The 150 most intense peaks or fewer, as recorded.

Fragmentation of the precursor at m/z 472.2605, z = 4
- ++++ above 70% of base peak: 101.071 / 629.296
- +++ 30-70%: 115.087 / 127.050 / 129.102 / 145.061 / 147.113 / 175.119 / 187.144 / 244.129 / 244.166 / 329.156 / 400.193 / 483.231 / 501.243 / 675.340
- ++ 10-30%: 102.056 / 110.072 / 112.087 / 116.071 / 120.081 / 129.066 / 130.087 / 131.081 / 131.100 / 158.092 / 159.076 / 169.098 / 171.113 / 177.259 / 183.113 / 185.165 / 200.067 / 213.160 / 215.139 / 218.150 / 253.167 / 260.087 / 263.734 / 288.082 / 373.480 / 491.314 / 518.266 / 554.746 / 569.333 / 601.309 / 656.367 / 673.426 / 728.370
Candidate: RGDATQVLTLRPGATSSR - 90%
Formula: C77H136N28O27 | Bond coverage: 7 of 17 | From protein: Probable periplasmic serine endoprotease DegP-like (H16_A2560, Q0K8M8) | Taxon: Cupriavidus necator | Order taken from the database: R1-D3, L8-R11, P12-S17
What each peak is: y1 at 175.12, y7 at 675.34, b3 at 329.16, b4 at 400.19, b5 at 501.24, b6 at 629.30, b7 at 728.37, y1-NH3 at 158.09, b5-H2O at 483.23, Imm-Q at 101.07, Imm-R-NH3 at 112.09

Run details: The biological material was derived from Cupriavidus necator H16. The digesting enzyme was trypsin. Instrument: Q Exactive HF. Fragment m/z values are singly charged equivalents where a charge could be assigned, and as recorded otherwise.